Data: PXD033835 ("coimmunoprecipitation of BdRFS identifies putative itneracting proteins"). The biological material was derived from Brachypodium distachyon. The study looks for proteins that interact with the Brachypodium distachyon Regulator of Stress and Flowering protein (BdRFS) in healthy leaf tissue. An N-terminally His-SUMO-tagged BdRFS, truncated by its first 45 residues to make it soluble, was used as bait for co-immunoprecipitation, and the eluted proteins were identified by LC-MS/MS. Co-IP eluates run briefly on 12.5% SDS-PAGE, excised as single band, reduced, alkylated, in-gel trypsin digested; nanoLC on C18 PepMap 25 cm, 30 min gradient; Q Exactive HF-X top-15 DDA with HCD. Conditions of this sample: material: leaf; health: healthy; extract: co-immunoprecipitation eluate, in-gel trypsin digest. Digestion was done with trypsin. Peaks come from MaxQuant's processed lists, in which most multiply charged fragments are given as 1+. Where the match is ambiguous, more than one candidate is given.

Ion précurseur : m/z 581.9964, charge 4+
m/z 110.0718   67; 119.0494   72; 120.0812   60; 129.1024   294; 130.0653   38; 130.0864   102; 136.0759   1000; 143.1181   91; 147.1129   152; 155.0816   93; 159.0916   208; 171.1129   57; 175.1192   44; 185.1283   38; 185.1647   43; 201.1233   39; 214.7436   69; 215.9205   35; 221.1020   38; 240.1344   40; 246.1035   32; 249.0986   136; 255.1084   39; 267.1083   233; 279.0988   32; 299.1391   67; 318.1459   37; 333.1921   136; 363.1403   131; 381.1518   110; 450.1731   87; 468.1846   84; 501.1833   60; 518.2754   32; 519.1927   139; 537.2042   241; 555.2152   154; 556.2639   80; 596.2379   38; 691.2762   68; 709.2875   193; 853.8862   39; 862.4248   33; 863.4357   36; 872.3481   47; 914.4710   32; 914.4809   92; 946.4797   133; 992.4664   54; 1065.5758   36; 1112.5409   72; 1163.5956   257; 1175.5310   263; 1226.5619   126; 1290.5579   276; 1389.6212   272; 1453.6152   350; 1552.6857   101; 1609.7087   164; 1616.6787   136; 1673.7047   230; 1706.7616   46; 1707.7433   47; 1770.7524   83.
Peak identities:
| m/z | ion |
|---|---|
| 147.1129 | y1+ |
| 333.1921 | y2+ |
| 1175.5310 | y8+ |
| 1290.5579 | y9+ |
| 1453.6152 | y10+ |
| 1616.6787 | y11+ |
| 1673.7047 | y12+ |
| 1770.7524 | y13+ |
| 267.1083 | b2+ |
| 381.1518 | b3+ |
| 468.1846 | b4+ |
| 555.2152 | b5+ |
| 709.2875 | b7+ |
| 872.3481 | b8+ |
| 129.1024 | y1-H2O+ |
| 130.0864 | y1-NH3+ |
| 1226.5619 | y9-CH4SO+ |
| 1389.6212 | y10-CH4SO+ |
| 1552.6857 | y11-CH4SO+ |
| 1609.7087 | y12-CH4SO+ |
| 1706.7616 | y13-CH4SO+ |
| 249.0986 | b2-H2O+ |
| 363.1403 | b3-H2O+ |
| 450.1731 | b4-H2O+ |
| 537.2042 | b5-H2O+ |
| 691.2762 | b7-H2O+ |
| 155.0816 | internal PG |
| 279.0988 | internal YD |
| 318.1459 | internal PGY |
| 596.2379 | internal PGYYD |
| 110.0718 | immonium H |
| 136.0759 | immonium Y |
| 159.0916 | immonium W |
Best candidate: EHNSSPGYYDGRYW[Dioxidation]TM[Oxidation]WK, 0.70; EHNSSPGYYDGRYWTM[Oxidation]W[Dioxidation]K, 0.10; other, 0.20